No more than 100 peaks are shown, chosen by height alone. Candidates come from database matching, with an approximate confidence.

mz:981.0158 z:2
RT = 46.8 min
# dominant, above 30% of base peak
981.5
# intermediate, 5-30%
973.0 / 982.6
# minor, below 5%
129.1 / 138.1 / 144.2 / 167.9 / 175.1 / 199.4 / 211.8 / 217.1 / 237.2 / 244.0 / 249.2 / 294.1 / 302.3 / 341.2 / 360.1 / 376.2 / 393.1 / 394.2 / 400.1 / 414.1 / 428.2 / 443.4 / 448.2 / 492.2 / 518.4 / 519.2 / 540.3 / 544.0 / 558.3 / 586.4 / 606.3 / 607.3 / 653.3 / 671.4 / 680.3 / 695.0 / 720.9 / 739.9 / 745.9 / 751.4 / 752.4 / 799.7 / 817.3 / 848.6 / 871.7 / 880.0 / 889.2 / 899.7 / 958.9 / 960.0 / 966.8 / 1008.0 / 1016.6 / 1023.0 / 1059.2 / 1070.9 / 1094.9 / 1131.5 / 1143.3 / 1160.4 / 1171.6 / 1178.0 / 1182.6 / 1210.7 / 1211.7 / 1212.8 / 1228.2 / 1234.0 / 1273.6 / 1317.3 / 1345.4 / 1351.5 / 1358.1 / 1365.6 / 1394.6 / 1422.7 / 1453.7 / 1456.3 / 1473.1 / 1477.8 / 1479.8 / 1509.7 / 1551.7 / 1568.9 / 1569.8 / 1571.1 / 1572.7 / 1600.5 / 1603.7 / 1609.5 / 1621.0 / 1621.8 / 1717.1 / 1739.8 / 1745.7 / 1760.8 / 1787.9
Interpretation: SPRPTPDKLQFSVDAFR
Reliability: 0.99
Modifications: none
Precursor error: +0.2 ppm
Intensity explained: 8%
Bonds covered: 8 of 16
Protein match: Zona pellucida sperm-binding protein 3 (XELAEV_18019354mg, A0A974HUC6)
Species: Xenopus laevis
Neutral mass: 1960.017 Da
Residues the ladder does not order: S1-P2, P4-T5, P6-D7, K8-S12, A15-F16
Peak assignments: y1+ at 175.1, b3+ at 341.2, y3-NH3+ at 376.2, y3+ at 393.1, y5+ at 607.3, b7+ at 751.4, b7+ isotope at 752.4, y15-H2O++ at 880.0, y15++ at 889.2, y10+ at 1210.7, y12+ at 1422.7, b13+ at 1453.7, b14+ at 1568.9, y14+ at 1621.0

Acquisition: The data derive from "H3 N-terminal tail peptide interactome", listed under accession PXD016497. Source species: Xenopus laevis. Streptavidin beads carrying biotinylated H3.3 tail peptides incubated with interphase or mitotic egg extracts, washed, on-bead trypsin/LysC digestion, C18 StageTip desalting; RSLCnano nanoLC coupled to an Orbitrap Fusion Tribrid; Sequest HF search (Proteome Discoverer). Proteins were cut into peptides with trypsin. Ion dissociation was performed by HCD. Fragment m/z values are accurate only to about 0.5.